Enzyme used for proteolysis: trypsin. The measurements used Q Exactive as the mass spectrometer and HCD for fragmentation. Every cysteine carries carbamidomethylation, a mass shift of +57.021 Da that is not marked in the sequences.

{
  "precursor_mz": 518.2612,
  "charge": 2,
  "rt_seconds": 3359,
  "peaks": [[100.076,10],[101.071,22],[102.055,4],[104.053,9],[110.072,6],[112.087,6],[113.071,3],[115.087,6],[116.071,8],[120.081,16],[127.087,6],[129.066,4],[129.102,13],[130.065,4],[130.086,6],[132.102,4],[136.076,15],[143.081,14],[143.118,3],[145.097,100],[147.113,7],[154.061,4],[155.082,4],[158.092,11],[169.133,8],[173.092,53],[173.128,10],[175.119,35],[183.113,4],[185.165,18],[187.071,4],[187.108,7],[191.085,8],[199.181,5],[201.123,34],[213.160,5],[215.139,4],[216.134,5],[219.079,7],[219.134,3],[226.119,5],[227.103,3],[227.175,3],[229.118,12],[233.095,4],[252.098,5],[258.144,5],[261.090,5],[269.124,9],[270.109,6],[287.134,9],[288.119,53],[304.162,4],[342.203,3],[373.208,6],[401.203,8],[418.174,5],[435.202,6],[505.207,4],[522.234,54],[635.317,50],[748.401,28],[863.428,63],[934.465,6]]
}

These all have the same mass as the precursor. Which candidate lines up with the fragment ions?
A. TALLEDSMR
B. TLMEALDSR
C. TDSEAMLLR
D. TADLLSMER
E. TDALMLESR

(D)

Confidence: 99%
Peak identities:
- a2+, 145.097
- y7+, 863.428
- y4+, 522.234
- b3+, 288.119
- b2+, 173.092
- y5+, 635.317
- y1+, 175.119
- internal-LS, 201.123
- y6+, 748.401
- internal-DL, 229.118
- y1-NH3+, 158.092
- internal-LS-CO, 173.128
- y2-NH3+, 287.134
- M immonium, 104.053
- internal-SM-CO, 191.085
- b4+, 401.203
- internal-SM, 219.079
- R-NH3 immonium, 112.087
- y8+, 934.465
- y3+, 435.202
- b3-H2O+, 270.109
- a4+, 373.208
- internal-LL-CO, 199.181
- y3-NH3+, 418.174
- internal-ME, 261.090
- b2-H2O+, 155.082
- internal-LS-H2O, 183.113
- internal-ME-CO, 233.095
- y2+, 304.162
- internal-AD, 187.071
- y4-NH3+, 505.207
- E immonium, 102.055
- internal-LL, 227.175
- internal-DLL, 342.203